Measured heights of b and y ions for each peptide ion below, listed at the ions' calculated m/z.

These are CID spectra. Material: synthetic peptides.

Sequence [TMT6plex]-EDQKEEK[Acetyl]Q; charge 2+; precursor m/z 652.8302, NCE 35
317.182 [14] y2 / 359.213 [5] b1
365.700 [1] b4²⁺ / 416.214 [1] y6²⁺
430.222 [7] b5²⁺ / 446.225 [1] y3
474.240 [50] b2 / 494.743 [6] b6²⁺
575.267 [6] y4 / 579.796 [100] b7²⁺
602.298 [22] b3 / 703.362 [3] y5
730.393 [22] b4 / 831.421 [15] y6
859.436 [16] b5 / 946.448 [2] y7
988.478 [25] b6 / 1158.584 [6] b7

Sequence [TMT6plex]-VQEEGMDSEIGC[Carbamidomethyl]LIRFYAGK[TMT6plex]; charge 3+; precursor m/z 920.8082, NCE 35
329.239 [5] b1 / 376.276 [5] y1
433.297 [6] y2 / 457.297 [7] b2
485.787 [1] y6²⁺ / 504.334 [7] y3
542.329 [1] y7²⁺ / 586.340 [9] b3
598.871 [1] y8²⁺ / 667.398 [8] y4
678.887 [1] y9²⁺ / 707.397 [6] y10²⁺
715.382 [12] b4 / 763.939 [39] y11²⁺
772.404 [7] b5 / 814.466 [13] y5
828.461 [4] y12²⁺ / 871.977 [100] y13²⁺
903.444 [8] b6 / 929.490 [4] y14²⁺
970.567 [2] y6 / 973.979 [4] b15²⁺
995.010 [2] y15²⁺ / 1018.471 [38] b7
1023.521 [28] y16²⁺ / 1047.514 [2] b16²⁺
1088.042 [12] y17²⁺ / 1105.503 [3] b8
1129.045 [2] b17²⁺ / 1152.564 [9] y18²⁺
1164.564 [4] b18²⁺ / 1193.074 [3] b19²⁺
1196.735 [1] y8 / 1216.593 [17] y19²⁺
1234.546 [13] b9 / 1347.630 [5] b10
1404.651 [2] b11 / 1413.787 [3] y10
1564.682 [1] b12 / 1742.946 [2] y13

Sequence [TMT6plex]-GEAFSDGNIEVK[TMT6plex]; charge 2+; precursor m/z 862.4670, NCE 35
287.192 [3] b1 / 376.276 [26] y1
416.234 [19] b2 / 475.344 [27] y2
487.271 [16] b3 / 604.387 [18] y3
634.340 [18] b4 / 717.471 [9] y4
721.372 [9] b5 / 831.514 [4] y5
836.399 [100] b6 / 888.535 [91] y6
893.420 [4] b7 / 1003.562 [10] y7
1007.463 [19] b8 / 1090.594 [20] y8
1120.547 [14] b9 / 1237.663 [11] y9
1249.590 [29] b10 / 1308.700 [12] y10
1348.658 [16] b11 / 1437.742 [2] y11

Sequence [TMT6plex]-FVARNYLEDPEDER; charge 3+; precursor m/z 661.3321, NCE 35
304.162 [25] y2 / 352.226 [1] b4²⁺
377.239 [2] b1 / 409.248 [1] b5²⁺
419.188 [2] y3 / 476.307 [2] b2
490.779 [2] b6²⁺ / 547.344 [4] b3
548.231 [1] y4 / 611.843 [14] b8²⁺
640.276 [1] y10²⁺ / 645.284 [42] y5
669.356 [78] b9²⁺ / 753.845 [2] y12²⁺
760.311 [2] y6 / 782.404 [5] b11²⁺
803.379 [1] y13²⁺ / 839.917 [100] b12²⁺
889.353 [1] y7 / 904.439 [7] b13²⁺
1337.705 [1] b9

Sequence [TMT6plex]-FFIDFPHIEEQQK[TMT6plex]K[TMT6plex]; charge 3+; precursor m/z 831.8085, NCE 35
367.270 [1] y2²⁺ / 376.276 [12] y1
377.239 [14] b1 / 495.329 [11] y4²⁺
524.307 [14] b2 / 559.850 [16] y5²⁺
567.303 [18] b7²⁺ / 624.372 [19] y6²⁺
637.391 [10] b3 / 680.914 [12] y7²⁺
688.366 [10] b9²⁺ / 733.534 [10] y2
749.443 [32] y8²⁺ / 752.418 [100] b4
797.969 [36] y9²⁺ / 816.917 [8] b11²⁺
861.592 [7] y3 / 871.504 [67] y10²⁺
880.946 [4] b12²⁺ / 899.486 [29] b5
929.017 [12] y11²⁺ / 985.559 [19] y12²⁺
989.651 [7] y4 / 996.539 [2] b6
1059.575 [41] b13²⁺ / 1118.693 [9] y5
1133.598 [11] b7 / 1246.682 [4] b8
1247.736 [17] y6 / 1360.820 [4] y7
1375.725 [5] b9 / 1497.879 [3] y8
1504.767 [5] b10 / 1594.932 [3] y9

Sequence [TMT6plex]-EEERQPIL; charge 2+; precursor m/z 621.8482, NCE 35
245.186 [5] y2 / 342.239 [12] y3
359.213 [25] b1 / 378.224 [4] y6²⁺
387.203 [77] b4²⁺ / 442.745 [36] y7²⁺
451.232 [66] b5²⁺ / 470.297 [6] y4
488.255 [78] b2 / 499.759 [37] b6²⁺
556.301 [92] b7²⁺ / 617.298 [7] b3
626.398 [13] y5 / 755.441 [63] y6
773.399 [30] b4 / 884.484 [100] y7
901.458 [8] b5

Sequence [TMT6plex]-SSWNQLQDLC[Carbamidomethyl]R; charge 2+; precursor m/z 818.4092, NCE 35
317.202 [8] b1 / 335.150 [4] y2
404.234 [9] b2 / 448.234 [79] y3
563.261 [14] y4 / 590.314 [12] b3
616.796 [1] y9²⁺ / 691.319 [11] y5
704.357 [15] b4 / 804.403 [21] y6
832.415 [23] b5 / 932.462 [9] y7
945.499 [25] b6 / 1046.505 [18] y8
1073.558 [19] b7 / 1188.585 [100] b8
1232.584 [13] y9 / 1301.669 [15] b9
1319.616 [17] y10 / 1461.699 [12] b10

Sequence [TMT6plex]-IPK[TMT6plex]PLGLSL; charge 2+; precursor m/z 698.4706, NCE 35
343.254 [39] b1 / 504.355 [16] b5²⁺
527.347 [6] y8²⁺ / 532.865 [20] b6²⁺
589.407 [27] b7²⁺ / 599.376 [9] y6
632.923 [21] b8²⁺ / 797.565 [9] b3
956.634 [2] y7 / 1053.687 [100] y8

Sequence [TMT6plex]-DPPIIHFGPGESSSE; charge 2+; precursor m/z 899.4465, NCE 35
345.197 [68] b1 / 442.250 [2] b2
525.303 [2] b7²⁺ / 538.199 [1] y5
539.303 [2] b3 / 553.813 [4] b8²⁺
602.340 [2] b9²⁺ / 630.851 [4] b10²⁺
652.387 [20] b4 / 692.273 [28] y7
695.372 [30] b11²⁺ / 727.352 [4] y14²⁺
738.888 [10] b12²⁺ / 749.295 [34] y8
765.471 [39] b5 / 782.404 [6] b13²⁺
825.920 [15] b14²⁺ / 902.530 [6] b6
1033.422 [25] y10 / 1049.598 [30] b7
1106.620 [18] b8 / 1146.506 [11] y11
1259.590 [1] y12 / 1260.694 [2] b10
1356.643 [1] y13 / 1453.696 [100] y14

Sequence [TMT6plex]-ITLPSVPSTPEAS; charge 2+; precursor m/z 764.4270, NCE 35
403.182 [11] y4 / 557.386 [6] b3
688.315 [84] y7 / 741.471 [2] b5
787.383 [1] y8 / 840.539 [100] b6
971.468 [6] y10 / 1125.672 [19] b9

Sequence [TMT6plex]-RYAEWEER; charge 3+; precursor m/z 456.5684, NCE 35
175.119 [11] y1 / 193.639 [2] b1²⁺
275.171 [1] b2²⁺ / 304.162 [35] y2
310.690 [2] b3²⁺ / 375.211 [20] b4²⁺
386.271 [1] b1 / 433.204 [6] y3
468.250 [7] b5²⁺ / 532.772 [100] b6²⁺
597.293 [35] b7²⁺ / 619.283 [12] y4
620.372 [4] b3 / 748.326 [2] y5
749.414 [2] b4